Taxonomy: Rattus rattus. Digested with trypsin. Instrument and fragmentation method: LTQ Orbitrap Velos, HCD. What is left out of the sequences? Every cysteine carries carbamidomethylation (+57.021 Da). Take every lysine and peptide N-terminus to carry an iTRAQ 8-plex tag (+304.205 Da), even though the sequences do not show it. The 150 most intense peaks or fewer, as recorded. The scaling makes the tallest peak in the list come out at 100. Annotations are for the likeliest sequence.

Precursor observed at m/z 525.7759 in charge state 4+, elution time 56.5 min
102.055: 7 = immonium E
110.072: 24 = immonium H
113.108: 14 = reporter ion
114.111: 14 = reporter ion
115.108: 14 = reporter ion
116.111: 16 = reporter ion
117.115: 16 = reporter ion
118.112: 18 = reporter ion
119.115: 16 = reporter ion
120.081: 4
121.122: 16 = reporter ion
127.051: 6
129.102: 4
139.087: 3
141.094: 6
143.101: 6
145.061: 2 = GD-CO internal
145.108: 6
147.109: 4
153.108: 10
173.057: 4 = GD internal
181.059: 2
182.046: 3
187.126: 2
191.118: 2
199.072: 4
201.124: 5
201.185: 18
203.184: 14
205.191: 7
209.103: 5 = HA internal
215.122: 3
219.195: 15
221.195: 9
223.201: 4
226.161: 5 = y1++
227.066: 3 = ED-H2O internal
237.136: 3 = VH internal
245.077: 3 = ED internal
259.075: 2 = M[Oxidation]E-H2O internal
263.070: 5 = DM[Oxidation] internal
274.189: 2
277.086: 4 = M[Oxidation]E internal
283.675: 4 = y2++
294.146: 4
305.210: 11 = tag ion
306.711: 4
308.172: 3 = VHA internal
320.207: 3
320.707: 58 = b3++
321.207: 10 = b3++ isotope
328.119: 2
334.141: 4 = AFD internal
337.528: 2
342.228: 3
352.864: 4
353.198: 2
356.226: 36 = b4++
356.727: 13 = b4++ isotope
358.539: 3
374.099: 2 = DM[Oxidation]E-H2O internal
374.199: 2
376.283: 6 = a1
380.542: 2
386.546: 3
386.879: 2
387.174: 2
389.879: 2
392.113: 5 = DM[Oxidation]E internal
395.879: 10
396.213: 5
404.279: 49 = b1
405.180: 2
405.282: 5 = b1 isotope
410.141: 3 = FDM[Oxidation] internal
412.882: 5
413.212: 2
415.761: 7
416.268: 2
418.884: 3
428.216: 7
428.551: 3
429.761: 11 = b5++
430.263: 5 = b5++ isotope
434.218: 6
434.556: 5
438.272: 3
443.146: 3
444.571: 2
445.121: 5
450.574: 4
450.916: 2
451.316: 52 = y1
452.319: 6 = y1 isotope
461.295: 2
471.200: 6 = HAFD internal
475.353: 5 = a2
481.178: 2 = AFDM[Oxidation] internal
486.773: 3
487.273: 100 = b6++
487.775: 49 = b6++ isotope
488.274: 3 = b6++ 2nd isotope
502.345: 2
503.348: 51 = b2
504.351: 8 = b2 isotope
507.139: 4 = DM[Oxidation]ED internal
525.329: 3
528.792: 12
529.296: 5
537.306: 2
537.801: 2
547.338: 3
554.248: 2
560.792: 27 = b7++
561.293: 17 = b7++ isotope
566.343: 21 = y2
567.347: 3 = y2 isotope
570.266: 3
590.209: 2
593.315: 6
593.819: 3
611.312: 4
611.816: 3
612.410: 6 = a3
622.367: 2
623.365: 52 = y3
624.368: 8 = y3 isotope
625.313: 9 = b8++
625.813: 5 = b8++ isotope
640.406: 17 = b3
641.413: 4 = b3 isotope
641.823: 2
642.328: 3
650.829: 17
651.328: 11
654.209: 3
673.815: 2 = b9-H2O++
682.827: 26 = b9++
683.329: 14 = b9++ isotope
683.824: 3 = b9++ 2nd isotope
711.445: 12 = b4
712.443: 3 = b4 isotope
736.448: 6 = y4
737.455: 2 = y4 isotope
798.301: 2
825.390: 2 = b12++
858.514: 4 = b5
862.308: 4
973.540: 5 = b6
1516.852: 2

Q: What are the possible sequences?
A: VVHAFDM[Oxidation]EDLGDK
ID confidence: 99%
Not ruled out: none

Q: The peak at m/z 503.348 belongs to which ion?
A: That peak, m/z 503.348, is b2: the first 2 residues (VV), charge 1+.

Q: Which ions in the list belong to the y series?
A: y1, y2, y3 and y4.